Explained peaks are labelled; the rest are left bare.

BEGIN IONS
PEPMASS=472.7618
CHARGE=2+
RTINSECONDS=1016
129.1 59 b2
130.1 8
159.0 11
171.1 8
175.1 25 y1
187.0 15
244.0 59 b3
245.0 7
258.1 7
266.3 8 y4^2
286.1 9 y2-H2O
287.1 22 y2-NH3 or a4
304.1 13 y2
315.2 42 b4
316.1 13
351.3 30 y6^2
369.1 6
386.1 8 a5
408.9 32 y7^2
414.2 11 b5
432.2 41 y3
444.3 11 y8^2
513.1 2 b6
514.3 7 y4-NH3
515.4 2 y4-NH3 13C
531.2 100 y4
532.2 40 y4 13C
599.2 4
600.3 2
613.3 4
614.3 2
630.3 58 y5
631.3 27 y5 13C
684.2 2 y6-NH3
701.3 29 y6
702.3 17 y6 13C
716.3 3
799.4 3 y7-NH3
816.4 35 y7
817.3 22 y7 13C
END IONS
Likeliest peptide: GADAVVKER, probability 0.99
Calculated mass: 943.5087 Da; Mass error: +0.4 ppm; Backbone bonds with an ion: 8 of 8; Neutral mass: 943.509 Da; Stretches of unproven order: none

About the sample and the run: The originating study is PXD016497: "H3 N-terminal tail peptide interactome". Sample species: Xenopus laevis. Experimental condition: material: egg extract; extract: biotinylated H3.3 N-terminal tail peptide pull-down, streptavidin beads. Digestion protease: trypsin. Mass spectrometer: Orbitrap Fusion. Fragmentation method: HCD. Fragment masses are of low resolution, good to about 0.5 m/z.